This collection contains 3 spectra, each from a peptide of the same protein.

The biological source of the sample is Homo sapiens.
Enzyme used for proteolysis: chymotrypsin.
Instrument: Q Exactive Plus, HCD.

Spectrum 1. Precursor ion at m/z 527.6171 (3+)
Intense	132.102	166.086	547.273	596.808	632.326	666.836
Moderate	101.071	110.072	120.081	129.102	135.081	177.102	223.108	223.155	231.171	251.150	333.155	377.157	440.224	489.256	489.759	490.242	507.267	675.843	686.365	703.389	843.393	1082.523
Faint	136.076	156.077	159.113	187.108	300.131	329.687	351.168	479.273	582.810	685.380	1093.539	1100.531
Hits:
1) HISAREGQVDVASVL: 0.99
Labelled peaks: {"y1": 132.102, "y2": 231.171, "b2": 251.150, "b8²⁺": 440.224, "b9²⁺": 489.759, "b10": 1093.539, "b10²⁺": 547.273, "b11²⁺": 596.808, "b12²⁺": 632.326, "b13²⁺": 675.843, "b13-H2O²⁺": 666.836, "a2": 223.155, "SV-CO internal": 159.113, "SV internal": 187.108, "Q immonium": 101.071, "H immonium": 110.072}

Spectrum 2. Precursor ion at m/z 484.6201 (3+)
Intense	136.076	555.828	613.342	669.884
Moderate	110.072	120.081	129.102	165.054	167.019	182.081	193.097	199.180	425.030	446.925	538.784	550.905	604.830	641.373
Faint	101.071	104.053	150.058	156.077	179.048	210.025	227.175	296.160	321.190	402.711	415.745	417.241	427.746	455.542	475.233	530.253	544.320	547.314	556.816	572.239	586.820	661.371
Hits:
1) LLDKRANPNARAL: 0.99
Labelled peaks: {"y5": 544.320, "y6": 641.373, "y6²⁺": 321.190, "y10²⁺": 555.828, "y11²⁺": 613.342, "y12²⁺": 669.884, "y12³⁺": 446.925, "b2": 227.175, "b10²⁺": 547.314, "y11-NH3²⁺": 604.830, "y12-NH3²⁺": 661.371, "a2": 199.180}

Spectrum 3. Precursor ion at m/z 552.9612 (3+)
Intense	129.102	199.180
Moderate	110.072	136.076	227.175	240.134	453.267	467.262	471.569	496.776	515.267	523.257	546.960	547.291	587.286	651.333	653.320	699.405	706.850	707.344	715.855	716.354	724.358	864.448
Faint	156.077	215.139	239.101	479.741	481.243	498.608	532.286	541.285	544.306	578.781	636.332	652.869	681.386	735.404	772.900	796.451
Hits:
1) LLEKGASPHATAKNGY: 0.99
Labelled peaks: {"y2": 239.101, "y4": 481.243, "y6": 653.320, "y7": 724.358, "y9²⁺": 479.741, "y10²⁺": 523.257, "y12²⁺": 587.286, "y13²⁺": 651.333, "y14²⁺": 715.855, "y15³⁺": 515.267, "b2": 227.175, "b7": 699.405, "b8": 796.451, "b9²⁺": 467.262, "b13²⁺": 652.869, "y14-H2O²⁺": 706.850, "b7-H2O": 681.386, "a2": 199.180, "precursor-H2O³⁺": 546.960, "precursor-NH3³⁺": 547.291, "H immonium": 110.072, "Y immonium": 136.076, "y14²⁺ M+1": 716.354}

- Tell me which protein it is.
  Ankyrin-2 (ANK2, Q01484).